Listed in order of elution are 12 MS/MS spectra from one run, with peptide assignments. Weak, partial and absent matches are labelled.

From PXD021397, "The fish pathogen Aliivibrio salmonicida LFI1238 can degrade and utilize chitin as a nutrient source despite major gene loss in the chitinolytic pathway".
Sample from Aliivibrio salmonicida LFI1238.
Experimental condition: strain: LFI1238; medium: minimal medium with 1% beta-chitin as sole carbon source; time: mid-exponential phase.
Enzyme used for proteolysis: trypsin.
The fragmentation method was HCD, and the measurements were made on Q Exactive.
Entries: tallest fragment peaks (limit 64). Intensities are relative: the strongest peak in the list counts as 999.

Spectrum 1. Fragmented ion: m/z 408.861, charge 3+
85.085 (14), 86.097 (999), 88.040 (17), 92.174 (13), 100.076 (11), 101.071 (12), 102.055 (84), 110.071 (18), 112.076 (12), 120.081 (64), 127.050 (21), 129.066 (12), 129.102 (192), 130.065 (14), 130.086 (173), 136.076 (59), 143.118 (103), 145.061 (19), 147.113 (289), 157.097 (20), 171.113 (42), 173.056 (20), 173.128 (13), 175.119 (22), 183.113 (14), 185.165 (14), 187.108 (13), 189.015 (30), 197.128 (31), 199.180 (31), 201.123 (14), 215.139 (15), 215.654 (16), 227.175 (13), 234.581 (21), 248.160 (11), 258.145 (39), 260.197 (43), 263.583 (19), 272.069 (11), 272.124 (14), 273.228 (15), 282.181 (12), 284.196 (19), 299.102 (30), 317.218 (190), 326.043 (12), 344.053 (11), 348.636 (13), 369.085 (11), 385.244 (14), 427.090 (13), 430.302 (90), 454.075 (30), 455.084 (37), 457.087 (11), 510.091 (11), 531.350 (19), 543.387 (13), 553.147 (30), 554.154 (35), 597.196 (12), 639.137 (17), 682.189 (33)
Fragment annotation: 147.113 = y1 +K, 260.197 = y2 +I, 317.218 = y3 +G, 430.302 = y4 +I, 215.654 = y4++, 543.387 = y5 +I, 157.097 = b2 +VG, 272.124 = b3 +D, 454.075 = b4 +E[Cation:Fe], 553.147 = b5 +V, 682.189 = b6 +E, 130.086 = y1-NH3, 129.102 = a2, 143.118 = internal IG-CO, 145.061 = internal GD-CO, 171.113 = internal IG, 173.056 = internal GD, 199.180 = internal II-CO, 227.175 = internal II, 284.196 = internal IIG, 86.097 = immonium L/I, 88.040 = immonium D, 102.055 = immonium E
Proposed peptides:
  VGDEVEIIGIK with an iron(III) ion in place of three protons (+52.911 Da) (unlocalised), highly likely

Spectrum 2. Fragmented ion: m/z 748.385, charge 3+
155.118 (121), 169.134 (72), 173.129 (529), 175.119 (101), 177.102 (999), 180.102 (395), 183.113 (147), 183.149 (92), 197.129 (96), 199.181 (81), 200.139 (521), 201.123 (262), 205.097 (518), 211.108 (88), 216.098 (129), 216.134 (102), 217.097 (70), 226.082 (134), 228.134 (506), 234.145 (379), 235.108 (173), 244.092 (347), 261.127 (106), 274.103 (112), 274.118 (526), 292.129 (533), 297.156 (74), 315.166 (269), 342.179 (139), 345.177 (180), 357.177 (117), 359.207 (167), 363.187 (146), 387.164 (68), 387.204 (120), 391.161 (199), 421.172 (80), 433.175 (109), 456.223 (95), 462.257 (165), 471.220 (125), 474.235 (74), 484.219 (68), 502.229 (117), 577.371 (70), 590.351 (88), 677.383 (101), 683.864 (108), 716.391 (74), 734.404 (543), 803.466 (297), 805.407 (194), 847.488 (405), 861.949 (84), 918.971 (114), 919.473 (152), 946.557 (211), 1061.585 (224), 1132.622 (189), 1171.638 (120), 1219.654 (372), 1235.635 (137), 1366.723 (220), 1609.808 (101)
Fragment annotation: 234.145 = y2 +SK, 363.187 = y3 +E, 462.257 = y4 +V, 590.351 = y5 +K, 677.383 = y6 +S, 734.404 = y7 +G, 847.488 = y8 +L, 946.557 = y9 +V, 1061.585 = y10 +D, 1132.622 = y11 +A, 1219.654 = y12 +S, 1366.723 = y13 +F, 683.864 = y13++, 1609.808 = y15 +NE, 805.407 = y15++, 861.949 = y16++ +I, 918.971 = y17++ +N, 205.097 = b2 +GF, 292.129 = b3 +S, 216.134 = y2-H2O, 345.177 = y3-H2O, 716.391 = y7-H2O, 274.118 = b3-H2O, 387.204 = b4-H2O, 502.229 = b5-NH3, 177.102 = a2, 173.129 = internal SI-CO, 183.113 = internal SI-H2O, 200.139 = internal IN-CO, 201.123 = internal SI, 216.098 = internal NE-CO, 217.097 = internal FS-H2O, 226.082 = internal NE-H2O, 228.134 = internal IN, 235.108 = internal FS, 244.092 = internal NE, 274.103 = internal SAD, 297.156 = internal SIN-H2O, 315.166 = internal SIN, 342.179 = internal NIN, 357.177 = internal INE, 391.161 = internal NEF, 421.172 = internal FSAD, 471.220 = internal NINE, 919.473 = y17++ iso1
Proposed peptides:
  GFSININEFSADVLGSKVESK isolated at M+2, highly likely
Elemental formula: C99H157N25O34; Backbone bonds with an ion: 17 of 20

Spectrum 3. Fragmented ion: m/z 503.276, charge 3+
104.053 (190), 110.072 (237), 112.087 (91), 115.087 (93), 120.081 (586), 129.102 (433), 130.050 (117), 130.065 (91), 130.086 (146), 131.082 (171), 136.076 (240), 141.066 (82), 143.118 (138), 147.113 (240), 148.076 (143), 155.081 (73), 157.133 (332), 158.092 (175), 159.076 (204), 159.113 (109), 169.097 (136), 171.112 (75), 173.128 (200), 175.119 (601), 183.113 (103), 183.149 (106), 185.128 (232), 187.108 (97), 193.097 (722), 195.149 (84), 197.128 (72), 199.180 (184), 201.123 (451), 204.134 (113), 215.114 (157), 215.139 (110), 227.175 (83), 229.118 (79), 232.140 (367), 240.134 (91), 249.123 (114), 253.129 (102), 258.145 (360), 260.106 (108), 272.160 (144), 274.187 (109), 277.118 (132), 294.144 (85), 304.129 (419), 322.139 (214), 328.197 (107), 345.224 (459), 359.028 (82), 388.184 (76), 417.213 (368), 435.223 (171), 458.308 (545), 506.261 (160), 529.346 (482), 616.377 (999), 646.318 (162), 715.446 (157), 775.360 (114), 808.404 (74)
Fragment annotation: 175.119 = y1 +R, 232.140 = y2 +G, 345.224 = y3 +L, 458.308 = y4 +L, 529.346 = y5 +A, 616.377 = y6 +S, 715.446 = y7 +V, 322.139 = b2 +[Carbamidomethyl]-YT, 435.223 = b3 +L, 506.261 = b4 +A, 158.092 = y1-NH3, 215.114 = y2-NH3, 328.197 = y3-NH3, 304.129 = b2-H2O, 417.213 = b3-H2O, 646.318 = b6-H2O, 775.360 = b7-H2O, 193.097 = a1, 294.144 = a2, 131.082 = internal GT-CO, 141.066 = internal GT-H2O, 143.118 = internal LG-CO, 157.133 = internal LA-CO, 159.076 = internal GT, 159.113 = internal VS-CO, 169.097 = internal VS-H2O, 171.112 = internal LG, 185.128 = internal LA, 187.108 = internal VS, 197.128 = internal TL-H2O, 199.180 = internal LL-CO, 201.123 = internal EV-CO, 215.139 = internal TL, 227.175 = internal LL, 229.118 = internal EV, 240.134 = internal VSA-H2O, 258.145 = internal VSA, 272.160 = internal SAL, 112.087 = immonium R-NH3, 136.076 = immonium Y
Proposed peptides:
  [Carbamidomethyl]-YTLAGTEVSALLGR, more likely than not

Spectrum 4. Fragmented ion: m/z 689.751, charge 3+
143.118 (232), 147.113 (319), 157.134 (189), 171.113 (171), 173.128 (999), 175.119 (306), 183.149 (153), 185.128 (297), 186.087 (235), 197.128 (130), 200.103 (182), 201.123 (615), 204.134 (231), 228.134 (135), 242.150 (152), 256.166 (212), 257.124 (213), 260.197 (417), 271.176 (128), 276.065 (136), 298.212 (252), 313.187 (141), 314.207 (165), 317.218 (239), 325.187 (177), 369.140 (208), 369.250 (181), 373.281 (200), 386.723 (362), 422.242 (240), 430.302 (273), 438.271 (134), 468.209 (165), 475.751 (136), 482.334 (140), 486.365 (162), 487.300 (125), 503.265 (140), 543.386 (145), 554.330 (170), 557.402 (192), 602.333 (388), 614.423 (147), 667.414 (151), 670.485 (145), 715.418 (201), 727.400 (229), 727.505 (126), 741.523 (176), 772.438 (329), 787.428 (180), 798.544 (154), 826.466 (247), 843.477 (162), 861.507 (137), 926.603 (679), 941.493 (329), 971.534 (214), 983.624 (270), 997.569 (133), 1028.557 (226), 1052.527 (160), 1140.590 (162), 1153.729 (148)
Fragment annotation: 147.113 = y1 +K, 260.197 = y2 +L, 373.281 = y3 +L, 486.365 = y4 +L, 557.402 = y5 +A, 670.485 = y6 +L, 741.523 = y7 +A, 926.603 = y9 +GQ, 1153.729 = y12 +GGI, 503.265 = b4, 602.333 = b5 +V, 715.418 = b6 +I, 772.438 = b7 +G, 386.723 = b7++, 843.477 = b8 +A, 422.242 = b8++, 971.534 = b10 +AG, 1028.557 = b11 +G, 186.087 = internal AGG, 200.103 = internal GAA, 228.134 = internal GGI, 242.150 = internal IGA, 256.166 = internal ALA, 257.124 = internal GQA, 298.212 = internal LAL, 313.187 = internal QAL, 369.250 = internal ALAL
Proposed peptides:
  [Carbamidomethyl]-M[Oxidation]KVAVIGAAGGIGQALALLLK, about even
  M[Oxidation]K[Carbamidomethyl]VAVIGAAGGIGQALALLLK, less likely
Same sequence; the site is what is uncertain.

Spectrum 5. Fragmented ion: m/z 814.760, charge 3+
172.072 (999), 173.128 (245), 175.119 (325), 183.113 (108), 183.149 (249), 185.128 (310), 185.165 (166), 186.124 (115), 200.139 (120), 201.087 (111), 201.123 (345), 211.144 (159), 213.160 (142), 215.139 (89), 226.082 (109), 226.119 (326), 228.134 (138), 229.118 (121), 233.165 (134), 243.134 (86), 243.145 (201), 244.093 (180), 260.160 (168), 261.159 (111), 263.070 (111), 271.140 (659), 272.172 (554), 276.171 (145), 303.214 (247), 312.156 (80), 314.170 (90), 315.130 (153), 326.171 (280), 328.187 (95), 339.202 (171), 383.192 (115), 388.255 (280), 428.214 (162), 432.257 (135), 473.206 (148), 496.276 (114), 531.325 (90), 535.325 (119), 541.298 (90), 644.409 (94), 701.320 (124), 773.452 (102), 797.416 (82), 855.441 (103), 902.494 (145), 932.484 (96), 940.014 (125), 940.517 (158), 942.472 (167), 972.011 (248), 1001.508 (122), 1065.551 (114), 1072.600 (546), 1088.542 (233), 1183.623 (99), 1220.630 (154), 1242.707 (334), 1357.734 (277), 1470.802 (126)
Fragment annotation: 175.119 = y1 +R, 303.214 = y2 +K, 432.257 = y3 +E, 531.325 = y4 +V, 644.409 = y5 +L, 773.452 = y6 +E, 902.494 = y7 +E, 1072.600 = y9 +GL, 1242.707 = y11 +GI, 1357.734 = y12 +D, 972.011 = y17++, 172.072 = b2 +GN, 271.140 = b3 +V, 940.014 = y17-CH4SO++, 1183.623 = y21-H2O++, 243.145 = a3, 228.134 = internal GIG, 326.171 = internal LDP, 328.187 = internal VLD, 473.206 = internal PIDM[Oxidation], 701.320 = internal PIDM[Oxidation]ID, 940.517 = y17-CH4SO++ iso1
Proposed peptides:
  GNVLDPIDM[Oxidation]IDGIGLEELVEKR isolated at M+1, almost certain
Elemental formula: C105H177N27O37S; Backbone bonds with an ion: 13 of 21

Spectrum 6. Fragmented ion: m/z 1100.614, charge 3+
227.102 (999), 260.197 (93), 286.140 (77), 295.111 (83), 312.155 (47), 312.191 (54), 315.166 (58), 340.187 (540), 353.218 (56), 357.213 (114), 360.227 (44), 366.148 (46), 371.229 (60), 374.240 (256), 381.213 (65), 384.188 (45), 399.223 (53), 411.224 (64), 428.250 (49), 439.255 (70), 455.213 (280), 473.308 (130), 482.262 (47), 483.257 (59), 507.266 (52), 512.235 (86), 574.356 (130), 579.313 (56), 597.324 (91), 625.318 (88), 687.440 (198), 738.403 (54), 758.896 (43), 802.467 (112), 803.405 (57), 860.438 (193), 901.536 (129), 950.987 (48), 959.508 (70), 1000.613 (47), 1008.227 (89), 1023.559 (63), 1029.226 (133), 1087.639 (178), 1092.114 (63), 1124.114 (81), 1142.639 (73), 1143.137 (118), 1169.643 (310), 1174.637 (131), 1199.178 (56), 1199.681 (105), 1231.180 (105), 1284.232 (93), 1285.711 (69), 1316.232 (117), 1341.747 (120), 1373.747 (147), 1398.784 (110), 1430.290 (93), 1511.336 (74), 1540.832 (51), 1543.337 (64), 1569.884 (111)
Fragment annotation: 260.197 = y2 +LK, 374.240 = y3 +N, 473.308 = y4 +V, 574.356 = y5 +T, 687.440 = y6 +L, 802.467 = y7 +D, 901.536 = y8 +V, 1000.613 = y9 +V, 1087.639 = y10 +S, 1569.884 = y15, 1124.114 = y21++, 1174.637 = y22++ +T, 1231.180 = y23++ +L, 1316.232 = y25++ +GL, 1373.747 = y26++ +N[Deamidated], 1430.290 = y27++ +L, 1543.337 = y29++ +PE, 1029.226 = y29+++, 439.255 = b4, 357.213 = y3-NH3, 1092.114 = y21-CH4SO++, 1142.639 = y22-CH4SO++, 1199.178 = y23-CH4SO++, 1284.232 = y25-CH4SO++, 1341.747 = y26-CH4SO++, 1511.336 = y29-CH4SO++, 286.140 = internal LN[Deamidated]G, 315.166 = internal TVN, 340.187 = internal IPE, 366.148 = internal M[Oxidation]AF, 384.188 = internal PTAN, 399.223 = internal LN[Deamidated]GL, 428.250 = internal LTVN, 455.213 = internal PELN[Deamidated], 483.257 = internal PTANV, 512.235 = internal PELN[Deamidated]G, 625.318 = internal PELN[Deamidated]GL, 1143.137 = y22-CH4SO++ iso1, 1199.681 = y23-CH4SO++ iso1
Proposed peptides:
  VIPELN[Deamidated]GLLTGM[Oxidation]AFRVPTANVSVVDLTVNLK isolated at M+2, highly likely
Elemental formula: C148H249N37O45S; Backbone bonds with an ion: 17 of 30

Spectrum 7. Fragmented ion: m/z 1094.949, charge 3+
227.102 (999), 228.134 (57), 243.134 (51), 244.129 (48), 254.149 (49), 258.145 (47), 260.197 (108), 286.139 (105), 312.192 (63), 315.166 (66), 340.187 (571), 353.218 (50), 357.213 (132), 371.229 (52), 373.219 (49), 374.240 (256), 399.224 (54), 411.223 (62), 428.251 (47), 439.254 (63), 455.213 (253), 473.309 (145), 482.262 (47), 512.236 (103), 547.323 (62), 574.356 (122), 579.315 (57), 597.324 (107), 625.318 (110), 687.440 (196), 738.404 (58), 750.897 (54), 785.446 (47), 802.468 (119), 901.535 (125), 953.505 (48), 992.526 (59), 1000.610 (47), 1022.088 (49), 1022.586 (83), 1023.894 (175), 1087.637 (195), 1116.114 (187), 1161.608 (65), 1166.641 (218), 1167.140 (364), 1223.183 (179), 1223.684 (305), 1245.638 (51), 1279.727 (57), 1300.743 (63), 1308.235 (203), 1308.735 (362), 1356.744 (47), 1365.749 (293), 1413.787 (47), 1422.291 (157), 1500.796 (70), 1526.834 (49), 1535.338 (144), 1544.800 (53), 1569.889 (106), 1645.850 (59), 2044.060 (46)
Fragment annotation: 260.197 = y2 +LK, 374.240 = y3 +N, 473.309 = y4 +V, 574.356 = y5 +T, 687.440 = y6 +L, 802.468 = y7 +D, 901.535 = y8 +V, 1000.610 = y9 +V, 1087.637 = y10 +S, 1300.743 = y12 +NV, 1569.889 = y15 +PTA, 785.446 = y15++, 1022.088 = y19++, 1116.114 = y21++ +GM, 1166.641 = y22++ +T, 1223.183 = y23++ +L, 1279.727 = y24++ +L, 1308.235 = y25++ +G, 1365.749 = y26++ +N[Deamidated], 1422.291 = y27++ +L, 1535.338 = y29++ +PE, 1023.894 = y29+++, 439.254 = b4, 357.213 = y3-NH3, 1356.744 = y26-H2O++, 1413.787 = y27-NH3++, 1526.834 = y29-NH3++, 227.102 = internal PE, 228.134 = internal NL, 243.134 = internal EL, 286.139 = internal LN[Deamidated]G, 315.166 = internal TVN, 340.187 = internal IPE, 399.224 = internal LN[Deamidated]GL, 428.251 = internal LTVN, 455.213 = internal PELN[Deamidated], 512.236 = internal PELN[Deamidated]G, 625.318 = internal PELN[Deamidated]GL, 1022.586 = y19++ iso1, 1167.140 = y22++ iso1, 1223.684 = y23++ iso1, 1308.735 = y25++ iso1
Proposed peptides:
  VIPELN[Deamidated]GLLTGMAFRVPTANVSVVDLTVNLK isolated at M+1, highly likely
Elemental formula: C148H249N37O44S; Backbone bonds with an ion: 20 of 30

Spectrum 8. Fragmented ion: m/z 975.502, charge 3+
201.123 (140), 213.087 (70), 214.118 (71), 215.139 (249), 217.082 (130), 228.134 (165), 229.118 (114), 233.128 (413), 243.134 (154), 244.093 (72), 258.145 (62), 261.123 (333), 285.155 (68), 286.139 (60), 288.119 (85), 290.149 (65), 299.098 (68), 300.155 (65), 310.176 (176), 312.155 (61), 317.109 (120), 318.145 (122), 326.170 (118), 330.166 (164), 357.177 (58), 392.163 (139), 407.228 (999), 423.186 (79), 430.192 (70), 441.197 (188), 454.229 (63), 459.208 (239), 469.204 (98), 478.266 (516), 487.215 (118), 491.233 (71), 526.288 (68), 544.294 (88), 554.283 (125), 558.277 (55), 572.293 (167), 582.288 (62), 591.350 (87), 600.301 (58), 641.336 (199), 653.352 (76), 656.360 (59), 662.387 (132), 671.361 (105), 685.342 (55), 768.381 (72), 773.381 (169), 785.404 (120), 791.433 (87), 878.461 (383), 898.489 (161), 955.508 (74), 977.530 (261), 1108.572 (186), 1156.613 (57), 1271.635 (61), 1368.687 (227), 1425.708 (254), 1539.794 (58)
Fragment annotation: 310.176 = y2 +YK, 407.228 = y3 +P, 478.266 = y4 +A, 591.350 = y5 +L, 662.387 = y6 +A, 791.433 = y7 +E, 878.461 = y8 +S, 977.530 = y9 +V, 1108.572 = y10 +M, 1271.635 = y11 +Y, 1368.687 = y12 +P, 1425.708 = y13 +G, 243.134 = b2 +EI, 459.208 = b4 +TD, 572.293 = b5 +I, 671.361 = b6 +V, 785.404 = b7 +N, 898.489 = b8 +I, 955.508 = b9 +G, 326.170 = b3-H2O, 441.197 = b4-H2O, 554.283 = b5-H2O, 653.352 = b6-H2O, 768.381 = b7-NH3, 215.139 = a2, 544.294 = a5, 201.123 = internal DI-CO, 214.118 = internal VN, 217.082 = internal TD, 228.134 = internal NI, 229.118 = internal DI, 233.128 = internal PY-CO, 261.123 = internal PY, 285.155 = internal NIG, 286.139 = internal DLG, 288.119 = internal SEA, 312.155 = internal ITD-H2O, 317.109 = internal GGSD, 318.145 = internal GPY, 330.166 = internal ITD, 392.163 = internal PYM, 491.233 = internal PYMV
Proposed peptides:
  EITDIVNIGIGGSDLGPYMVSEALAPYK isolated at M+2, almost certain
Elemental formula: C131H208N30O43S; Backbone bonds with an ion: 19 of 27

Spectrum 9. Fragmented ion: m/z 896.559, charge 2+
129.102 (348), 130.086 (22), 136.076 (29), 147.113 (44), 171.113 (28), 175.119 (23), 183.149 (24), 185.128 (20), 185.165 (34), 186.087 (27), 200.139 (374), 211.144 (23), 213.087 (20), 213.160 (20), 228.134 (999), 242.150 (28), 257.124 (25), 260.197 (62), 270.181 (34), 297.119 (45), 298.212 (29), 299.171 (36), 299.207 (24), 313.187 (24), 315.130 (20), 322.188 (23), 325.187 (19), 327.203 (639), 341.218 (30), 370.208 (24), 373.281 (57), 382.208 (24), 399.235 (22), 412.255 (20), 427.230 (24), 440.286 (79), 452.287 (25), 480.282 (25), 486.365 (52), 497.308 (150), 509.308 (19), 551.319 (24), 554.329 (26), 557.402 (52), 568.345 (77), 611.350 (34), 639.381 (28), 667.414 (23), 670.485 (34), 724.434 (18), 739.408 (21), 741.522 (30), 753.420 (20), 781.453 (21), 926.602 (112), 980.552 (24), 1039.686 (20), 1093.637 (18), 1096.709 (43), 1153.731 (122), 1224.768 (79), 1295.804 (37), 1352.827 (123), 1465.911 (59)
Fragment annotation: 147.113 = y1 +K, 260.197 = y2 +L, 373.281 = y3 +L, 486.365 = y4 +L, 557.402 = y5 +A, 670.485 = y6 +L, 741.522 = y7 +A, 926.602 = y9 +GQ, 1039.686 = y10 +I, 1096.709 = y11 +G, 1153.731 = y12 +G, 1224.768 = y13 +A, 1295.804 = y14 +A, 1352.827 = y15 +G, 1465.911 = y16 +I, 228.134 = b2 +[Carbamidomethyl]-VA, 327.203 = b3 +V, 440.286 = b4 +I, 497.308 = b5 +G, 568.345 = b6 +A, 639.381 = b7 +A, 753.420 = b9 +GG, 130.086 = y1-NH3, 129.102 = a1, 200.139 = a2, 299.207 = a3, 171.113 = internal AV, 185.128 = internal AL, 185.165 = internal VI-CO, 186.087 = internal GQ, 213.160 = internal VI, 242.150 = internal IGA, 257.124 = internal GQA, 270.181 = internal VIG, 298.212 = internal LAL, 299.171 = internal IGQ, 313.187 = internal QAL, 341.218 = internal AVIG, 370.208 = internal IGQA
Proposed peptides:
  [Carbamidomethyl]-VAVIGAAGGIGQALALLLK, more likely than not

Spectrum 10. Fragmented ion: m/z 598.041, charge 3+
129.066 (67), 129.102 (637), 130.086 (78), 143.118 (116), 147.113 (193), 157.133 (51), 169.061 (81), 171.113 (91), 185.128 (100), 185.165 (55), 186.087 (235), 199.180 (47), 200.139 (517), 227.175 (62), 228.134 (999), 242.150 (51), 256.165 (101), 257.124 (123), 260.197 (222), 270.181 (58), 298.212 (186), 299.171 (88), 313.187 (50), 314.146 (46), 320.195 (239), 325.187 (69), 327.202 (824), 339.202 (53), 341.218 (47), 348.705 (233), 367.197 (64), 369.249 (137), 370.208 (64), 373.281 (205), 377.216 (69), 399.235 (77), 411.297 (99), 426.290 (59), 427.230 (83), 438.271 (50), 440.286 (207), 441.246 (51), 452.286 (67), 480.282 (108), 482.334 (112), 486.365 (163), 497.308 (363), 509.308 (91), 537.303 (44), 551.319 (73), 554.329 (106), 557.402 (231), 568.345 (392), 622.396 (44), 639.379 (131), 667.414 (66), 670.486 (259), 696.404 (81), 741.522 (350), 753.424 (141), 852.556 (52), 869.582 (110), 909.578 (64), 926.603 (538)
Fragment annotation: 147.113 = y1 +K, 260.197 = y2 +L, 373.281 = y3 +L, 486.365 = y4 +L, 557.402 = y5 +A, 670.486 = y6 +L, 741.522 = y7 +A, 869.582 = y8 +Q, 926.603 = y9 +G, 228.134 = b2 +[Carbamidomethyl]-VA, 327.202 = b3 +V, 440.286 = b4 +I, 497.308 = b5 +G, 568.345 = b6 +A, 639.379 = b7 +A, 696.404 = b8 +G, 753.424 = b9 +G, 130.086 = y1-NH3, 852.556 = y8-NH3, 909.578 = y9-NH3, 129.102 = a1, 200.139 = a2, 129.066 = internal GA, 143.118 = internal AV-CO, 157.133 = internal AL-CO, 171.113 = internal AV, 185.128 = internal AL, 186.087 = internal GQ, 199.180 = internal LL-CO, 227.175 = internal LL, 242.150 = internal IGA, 256.165 = internal ALA, 257.124 = internal GQA, 270.181 = internal VIG, 298.212 = internal LAL, 299.171 = internal IGQ, 313.187 = internal QAL, 341.218 = internal AVIG, 369.249 = internal ALAL, 370.208 = internal IGQA, 411.297 = internal LALL
Proposed peptides:
  [Carbamidomethyl]-VAVIGAAGGIGQALALLLK, more likely than not

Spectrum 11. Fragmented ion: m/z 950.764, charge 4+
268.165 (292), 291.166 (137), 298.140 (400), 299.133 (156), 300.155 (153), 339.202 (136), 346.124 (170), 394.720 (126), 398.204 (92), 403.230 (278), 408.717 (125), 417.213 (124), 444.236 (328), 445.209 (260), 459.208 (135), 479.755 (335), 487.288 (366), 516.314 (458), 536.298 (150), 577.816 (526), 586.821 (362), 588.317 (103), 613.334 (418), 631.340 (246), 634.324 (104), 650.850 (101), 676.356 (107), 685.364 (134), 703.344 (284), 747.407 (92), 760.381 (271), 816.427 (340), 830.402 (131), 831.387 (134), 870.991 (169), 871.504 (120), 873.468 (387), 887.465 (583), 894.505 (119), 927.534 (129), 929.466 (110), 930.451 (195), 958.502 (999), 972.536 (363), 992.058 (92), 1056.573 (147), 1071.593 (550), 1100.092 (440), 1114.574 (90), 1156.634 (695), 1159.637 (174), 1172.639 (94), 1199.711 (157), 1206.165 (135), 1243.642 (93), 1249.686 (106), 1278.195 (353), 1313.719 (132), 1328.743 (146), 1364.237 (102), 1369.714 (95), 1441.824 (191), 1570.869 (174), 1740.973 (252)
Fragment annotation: 403.230 = y4, 516.314 = y5 +L, 631.340 = y6 +D, 760.381 = y7 +E, 873.468 = y8 +L, 972.536 = y9 +V, 1328.743 = y12 +EKV, 1441.824 = y13 +L, 1570.869 = y14 +E, 1740.973 = y16 +GL, 870.991 = y16++, 927.534 = y17++ +I, 992.058 = y18++ +E, 1056.573 = y19++ +E, 1100.092 = y20++ +S, 1156.634 = y21++ +I, 1206.165 = y22++ +V, 1249.686 = y23++ +S, 1278.195 = y24++ +G, 1313.719 = y25++ +A, 588.317 = b5, 703.344 = b6 +D, 816.427 = b7 +I, 408.717 = b7++, 887.465 = b8 +A, 444.236 = b8++, 958.502 = b9 +A, 479.755 = b9++, 1071.593 = b10 +L, 536.298 = b10++, 1172.639 = b11 +T, 586.821 = b11++, 650.850 = b13++ +AG, 1364.237 = b26++, 613.334 = y6-H2O, 894.505 = b9-CH4SO, 577.816 = b11-H2O++, 1369.714 = b14-H2O, 685.364 = b14-H2O++, 300.155 = internal DIA, 346.124 = internal SEE, 459.208 = internal ISEE
Proposed peptides:
  KAM[Oxidation]LQDIAALTAGSVISEEIGLELEKVVLEDLGQAK isolated at M+2, highly likely
Elemental formula: C166H285N41O57S; Backbone bonds with an ion: 26 of 35

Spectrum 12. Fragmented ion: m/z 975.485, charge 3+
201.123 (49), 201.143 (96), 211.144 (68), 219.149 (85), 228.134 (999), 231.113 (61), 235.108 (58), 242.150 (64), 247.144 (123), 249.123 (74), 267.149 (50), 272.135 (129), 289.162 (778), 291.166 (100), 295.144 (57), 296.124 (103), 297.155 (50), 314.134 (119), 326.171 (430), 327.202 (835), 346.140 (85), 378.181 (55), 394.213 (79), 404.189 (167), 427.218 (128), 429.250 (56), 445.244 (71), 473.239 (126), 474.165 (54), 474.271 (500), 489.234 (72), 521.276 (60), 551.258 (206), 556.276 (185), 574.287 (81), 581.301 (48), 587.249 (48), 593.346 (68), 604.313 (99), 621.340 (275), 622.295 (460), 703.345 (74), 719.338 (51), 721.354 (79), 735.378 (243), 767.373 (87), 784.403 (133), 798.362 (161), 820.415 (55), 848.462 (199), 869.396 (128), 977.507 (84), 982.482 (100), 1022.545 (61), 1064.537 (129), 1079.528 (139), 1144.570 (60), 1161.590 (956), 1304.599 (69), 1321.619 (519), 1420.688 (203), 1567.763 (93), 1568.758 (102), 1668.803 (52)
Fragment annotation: 289.162 = y2 +NR, 404.189 = y3 +D, 551.258 = y4 +F, 622.295 = y5 +A, 735.378 = y6 +I, 848.462 = y7 +L, 977.507 = y8 +E, 1064.537 = y9 +S, 1161.590 = y10 +P, 581.301 = y10++, 1321.619 = y11 +C[Carbamidomethyl], 1420.688 = y12 +V, 1567.763 = y13 +F, 1668.803 = y14 +T, 228.134 = b2 +[Carbamidomethyl]-AV, 327.202 = b3 +V, 474.271 = b4 +F, 621.340 = b5 +F, 784.403 = b6 +Y, 272.135 = y2-NH3, 1144.570 = y10-NH3, 1304.599 = y11-NH3, 593.346 = a5, 211.144 = internal PL, 219.149 = internal VF-CO, 231.113 = internal FT-H2O, 247.144 = internal VF, 249.123 = internal FT, 267.149 = internal FF-CO, 295.144 = internal FF, 296.124 = internal PSE-H2O, 314.134 = internal PSE, 326.171 = internal PLD, 394.213 = internal VFF, 427.218 = internal PSEL, 473.239 = internal PLDF, 474.165 = internal C[Carbamidomethyl]PSE, 489.234 = internal YPLD, 521.276 = internal FYPL, 574.287 = internal PLDFT, 721.354 = internal PLDFTF, 1568.758 = y13 iso1
Proposed peptides:
  [Carbamidomethyl]-AVVFFYPLDFTFVC[Carbamidomethyl]PSELIAFDNR, more likely than not